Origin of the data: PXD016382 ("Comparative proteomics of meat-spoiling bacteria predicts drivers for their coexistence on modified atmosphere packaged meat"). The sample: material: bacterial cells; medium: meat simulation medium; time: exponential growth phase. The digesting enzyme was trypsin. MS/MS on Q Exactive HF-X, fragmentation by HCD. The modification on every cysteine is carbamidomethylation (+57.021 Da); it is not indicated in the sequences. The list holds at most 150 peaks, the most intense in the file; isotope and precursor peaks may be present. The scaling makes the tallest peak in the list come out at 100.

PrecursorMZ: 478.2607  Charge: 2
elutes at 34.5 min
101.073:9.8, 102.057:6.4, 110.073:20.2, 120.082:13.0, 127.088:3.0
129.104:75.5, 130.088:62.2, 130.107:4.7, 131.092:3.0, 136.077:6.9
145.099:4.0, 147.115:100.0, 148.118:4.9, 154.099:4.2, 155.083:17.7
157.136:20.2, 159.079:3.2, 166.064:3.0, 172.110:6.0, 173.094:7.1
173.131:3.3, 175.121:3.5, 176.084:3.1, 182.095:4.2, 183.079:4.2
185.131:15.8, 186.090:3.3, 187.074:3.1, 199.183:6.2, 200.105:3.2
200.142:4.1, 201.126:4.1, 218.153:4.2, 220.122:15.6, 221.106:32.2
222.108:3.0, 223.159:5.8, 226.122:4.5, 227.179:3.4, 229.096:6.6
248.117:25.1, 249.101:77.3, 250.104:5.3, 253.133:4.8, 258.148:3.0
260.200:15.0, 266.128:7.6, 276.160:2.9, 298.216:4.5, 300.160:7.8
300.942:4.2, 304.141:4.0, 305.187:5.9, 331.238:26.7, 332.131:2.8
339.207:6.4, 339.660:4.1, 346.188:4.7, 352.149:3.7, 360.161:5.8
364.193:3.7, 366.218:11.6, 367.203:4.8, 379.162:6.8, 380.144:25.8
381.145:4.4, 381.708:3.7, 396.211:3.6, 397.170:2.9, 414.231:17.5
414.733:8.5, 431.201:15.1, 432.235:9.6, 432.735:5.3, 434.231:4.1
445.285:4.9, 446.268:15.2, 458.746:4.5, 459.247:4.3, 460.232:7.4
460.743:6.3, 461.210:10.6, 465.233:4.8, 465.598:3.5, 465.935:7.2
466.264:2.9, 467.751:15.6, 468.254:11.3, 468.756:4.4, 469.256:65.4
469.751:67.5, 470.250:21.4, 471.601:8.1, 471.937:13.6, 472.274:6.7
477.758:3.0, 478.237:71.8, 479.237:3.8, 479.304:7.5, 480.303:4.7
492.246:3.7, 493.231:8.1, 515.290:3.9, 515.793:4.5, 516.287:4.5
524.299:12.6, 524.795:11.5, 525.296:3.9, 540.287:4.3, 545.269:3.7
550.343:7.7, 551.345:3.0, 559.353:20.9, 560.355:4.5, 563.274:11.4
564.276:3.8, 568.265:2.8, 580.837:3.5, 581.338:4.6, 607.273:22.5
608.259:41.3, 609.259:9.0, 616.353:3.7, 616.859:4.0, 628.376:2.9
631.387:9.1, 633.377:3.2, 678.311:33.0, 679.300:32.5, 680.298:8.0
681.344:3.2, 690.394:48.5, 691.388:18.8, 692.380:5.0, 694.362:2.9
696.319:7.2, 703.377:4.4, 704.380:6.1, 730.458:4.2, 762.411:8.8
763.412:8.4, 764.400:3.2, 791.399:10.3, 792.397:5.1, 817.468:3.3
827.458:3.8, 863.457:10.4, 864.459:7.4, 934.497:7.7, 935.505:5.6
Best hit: QHMLDAIK
How sure: confident
Other contenders: none found
Modifications: none
Monoisotopic mass: 954.4957 Da
Intensity explained: 59%
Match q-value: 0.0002
Precursor neutral mass: 954.507 Da
Residues the ladder does not order: none
Fragment matches:
147.115,y1
260.200,y2
331.238,y3
446.268,y4
559.353,y5
690.394,y6
827.458,y7
414.231,y7^2
266.128,b2
397.170,b3
696.319,b6
129.104,y1-18
130.088,y1-17
248.117,b2-18
249.101,b2-17
379.162,b3-18
380.144,b3-17
492.246,b4-18
493.231,b4-17
607.273,b5-18
608.259,b5-17
304.141,b5-18^2
678.311,b6-18
679.300,b6-17
339.660,b6-18^2
791.399,b7-18
101.073,a1
469.256,precursor-18^2
469.751,precursor-17^2
157.136,internal-AI-28
159.079,internal-DA-28
185.131,internal-AI
187.074,internal-DA
300.160,internal-LDA
360.161,internal-MLD
431.201,internal-MLDA
110.073,immonium H
130.107,y1-18 isotope
131.092,y1-17 isotope
148.118,y1 isotope
250.104,b2-17 isotope
381.145,b3-17 isotope
414.733,y7^2 isotope
470.250,precursor-17^2 isotope
560.355,y5 isotope
609.259,b5-17 isotope
680.298,b6-17 isotope
792.397,b7-18 isotope